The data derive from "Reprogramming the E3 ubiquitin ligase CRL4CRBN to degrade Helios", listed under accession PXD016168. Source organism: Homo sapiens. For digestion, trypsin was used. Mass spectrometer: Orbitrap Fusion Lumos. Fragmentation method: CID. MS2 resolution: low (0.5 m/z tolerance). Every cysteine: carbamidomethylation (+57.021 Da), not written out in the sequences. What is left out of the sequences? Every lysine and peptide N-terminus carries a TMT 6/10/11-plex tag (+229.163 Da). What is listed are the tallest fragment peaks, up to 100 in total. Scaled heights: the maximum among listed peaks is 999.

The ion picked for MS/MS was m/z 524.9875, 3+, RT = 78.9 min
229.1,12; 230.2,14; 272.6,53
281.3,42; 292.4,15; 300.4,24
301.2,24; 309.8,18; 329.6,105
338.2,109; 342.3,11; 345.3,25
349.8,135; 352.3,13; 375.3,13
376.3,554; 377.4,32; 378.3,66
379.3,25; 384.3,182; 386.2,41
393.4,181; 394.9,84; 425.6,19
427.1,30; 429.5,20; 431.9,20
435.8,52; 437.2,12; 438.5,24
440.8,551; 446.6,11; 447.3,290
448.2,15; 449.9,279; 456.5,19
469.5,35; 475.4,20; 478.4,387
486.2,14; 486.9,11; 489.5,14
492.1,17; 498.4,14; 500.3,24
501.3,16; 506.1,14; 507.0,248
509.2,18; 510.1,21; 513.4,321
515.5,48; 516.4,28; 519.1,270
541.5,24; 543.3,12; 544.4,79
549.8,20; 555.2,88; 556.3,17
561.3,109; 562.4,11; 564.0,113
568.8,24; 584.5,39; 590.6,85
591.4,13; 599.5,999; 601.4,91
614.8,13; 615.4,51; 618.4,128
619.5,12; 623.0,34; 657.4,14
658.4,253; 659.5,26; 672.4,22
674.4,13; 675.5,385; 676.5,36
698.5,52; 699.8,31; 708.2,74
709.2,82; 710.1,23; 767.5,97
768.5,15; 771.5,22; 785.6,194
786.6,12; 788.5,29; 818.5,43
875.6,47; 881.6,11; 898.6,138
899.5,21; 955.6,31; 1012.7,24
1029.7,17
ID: ILQNSLGGNAK
Estimated probability: 0.99
Next best: none
Modifications: only the fixed ones
Calculated mass: 1571.9401 Da
Mass error: +0.4 ppm
Bonds covered: 8 of 10
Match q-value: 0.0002
Protein's organism: Homo sapiens
Residues whose order the peaks leave open: I1-Q3
Annotation:
y1 376.3
y2 447.3
y3 561.3
y3 2+ 281.3
y4 618.4
y5 675.5
y5 2+ 338.2
y6 788.5
y6 2+ 394.9
y7 875.6
b3 584.5
b4 698.5
b4 2+ 349.8
b5 785.6
b5 2+ 393.4
b6 898.6
b6 2+ 449.9
b7 955.6
b7 2+ 478.4
b8 1012.7
b8 2+ 507.0
b9 2+ 564.0
b10 2+ 599.5
y3-NH3 544.4
y4-NH3 601.4
y5-NH3 658.4
y6-NH3 771.5
b5-H2O 767.5
b5-H2O 2+ 384.3
b6-H2O 2+ 440.8
b10-H2O 2+ 590.6
p-H2O 3+ 519.1
y1 M+1 377.4
y2 M+1 448.2
y3 M+1 562.4
y4 M+1 619.5
y5-NH3 M+1 659.5
y5 M+1 676.5
b5-H2O M+1 768.5
b5 M+1 786.6
b6 M+1 899.5